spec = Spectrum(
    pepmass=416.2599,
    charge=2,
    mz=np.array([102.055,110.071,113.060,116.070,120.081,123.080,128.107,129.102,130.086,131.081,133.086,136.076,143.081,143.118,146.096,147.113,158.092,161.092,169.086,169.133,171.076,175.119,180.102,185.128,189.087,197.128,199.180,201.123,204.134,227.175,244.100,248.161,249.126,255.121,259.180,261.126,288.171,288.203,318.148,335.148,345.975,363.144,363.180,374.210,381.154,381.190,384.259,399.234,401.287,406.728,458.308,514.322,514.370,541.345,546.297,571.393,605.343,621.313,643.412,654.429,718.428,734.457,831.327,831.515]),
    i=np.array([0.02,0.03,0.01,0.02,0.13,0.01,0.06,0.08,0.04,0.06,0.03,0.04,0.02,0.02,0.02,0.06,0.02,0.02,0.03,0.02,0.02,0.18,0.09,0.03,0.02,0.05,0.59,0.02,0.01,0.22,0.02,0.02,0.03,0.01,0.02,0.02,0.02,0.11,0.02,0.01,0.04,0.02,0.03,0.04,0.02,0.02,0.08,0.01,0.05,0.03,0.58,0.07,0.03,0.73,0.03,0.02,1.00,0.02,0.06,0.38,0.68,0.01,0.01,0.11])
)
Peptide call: ILM[Oxidation]GILR (outside chance, 35%) / ILM[Oxidation]GLLR (outside chance, 30%) / LIM[Oxidation]GLLR (outside chance, 30%)
Peak identities for the leading candidate: y1 at 175.119, y2 at 288.203, y3 at 401.287, y4 at 458.308, y5 at 605.343, y6 at 718.428, b2 at 227.175, b3 at 374.210, y1-NH3 at 158.092, y3-NH3 at 384.259, y5-CH4SO at 541.345, y6-CH4SO at 654.429, a2 at 199.180, p at 831.515, internal LM[Oxidation] at 261.126, internal LM[Oxidation]G at 318.148

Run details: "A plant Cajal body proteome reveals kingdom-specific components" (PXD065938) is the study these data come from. Organism(s): Nicotiana benthamiana. Recorded for this sample: material: leaf nuclear fractions and isolated Cajal bodies; extract: fluorescence-activated sorted nuclei and particles, crosslink reversed; method: label-free, Orbitrap Exploris 480, top20 HCD; pooled peak list. Proteins were digested with trypsin. Where isotope peaks gave a fragment's charge, it was converted to its singly charged m/z.